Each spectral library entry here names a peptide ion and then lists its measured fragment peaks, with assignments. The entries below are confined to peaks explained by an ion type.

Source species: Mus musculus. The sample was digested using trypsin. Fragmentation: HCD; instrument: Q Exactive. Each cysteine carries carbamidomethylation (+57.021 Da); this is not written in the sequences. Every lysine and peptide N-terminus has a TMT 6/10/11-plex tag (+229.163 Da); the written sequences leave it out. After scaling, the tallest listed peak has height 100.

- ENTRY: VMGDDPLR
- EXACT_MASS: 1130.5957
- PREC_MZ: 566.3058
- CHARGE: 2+
112.087 5 R-NH3 immonium,
157.108 3 y1-H2O,
158.093 11 y1-NH3,
175.119 77 y1,
183.149 12 internal-PL-CO,
211.144 9 internal-PL,
230.170 52 cleaved tag,
271.177 4 y2-NH3,
288.203 6 y2,
301.244 15 a1,
329.239 26 b1,
367.246 7 y3-H2O,
368.229 10 y3-NH3,
385.256 100 y3,
432.284 2 a2,
460.279 9 b2,
500.283 3 y4,
517.301 3 b3,
632.328 21 b4,
729.344 2 b5-H2O,
747.355 42 b5,
803.371 2 y7
//
Confidence: almost certain, 99%